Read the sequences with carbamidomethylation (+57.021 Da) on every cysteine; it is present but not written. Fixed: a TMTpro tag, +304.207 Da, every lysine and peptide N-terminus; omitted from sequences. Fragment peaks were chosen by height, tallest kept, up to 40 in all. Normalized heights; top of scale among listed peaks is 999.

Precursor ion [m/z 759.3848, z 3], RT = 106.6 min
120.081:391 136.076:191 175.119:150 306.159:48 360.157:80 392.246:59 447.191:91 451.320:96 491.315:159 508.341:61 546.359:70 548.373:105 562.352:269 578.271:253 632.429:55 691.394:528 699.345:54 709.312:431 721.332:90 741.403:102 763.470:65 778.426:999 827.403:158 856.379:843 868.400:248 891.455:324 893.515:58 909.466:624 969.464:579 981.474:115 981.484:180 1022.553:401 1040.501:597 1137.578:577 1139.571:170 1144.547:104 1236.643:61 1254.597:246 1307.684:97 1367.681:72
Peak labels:
y1 175.119
y2 306.159
y5 578.271
y6 709.312
y7 856.379
y8 969.464
y9 1040.501
y10 1139.571
y11 1254.597
y12 1367.681
b1 392.246
b2 491.315
b3 562.352
b4 691.394
b5 778.426
b6 909.466
b7 1022.553
b8 1137.578
b9 1236.643
b10 1307.684
b6-H2O 891.455
int(MLD) 360.157
int(SMLD) 447.191
F immonium 120.081
Call: SVAESMLDVALFMSNAMR (secure, 99%)
Formula: C91[13C]7H163N23[15N]2O30S3
Calculated mass: 2275.1335 Da
Precursor error: -0.4 ppm
Intensity explained: 82%
Backbone bonds with an ion: 15 of 17
Protein: Ninjurin-2 (Ninj2, Q9JHE8)
Protein's organism: Rattus norvegicus
Neutral mass: 2275.133 Da

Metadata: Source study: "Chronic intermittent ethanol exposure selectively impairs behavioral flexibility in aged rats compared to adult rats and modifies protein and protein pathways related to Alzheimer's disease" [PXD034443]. Organism: Rattus norvegicus. Conditions of this sample: material: hippocampus; time: young adult (8 weeks old at start); tmt mix: ethanol gavage and water gavage rats; fraction: 19. Enzyme used for proteolysis: trypsin. Instrument: Q Exactive HF.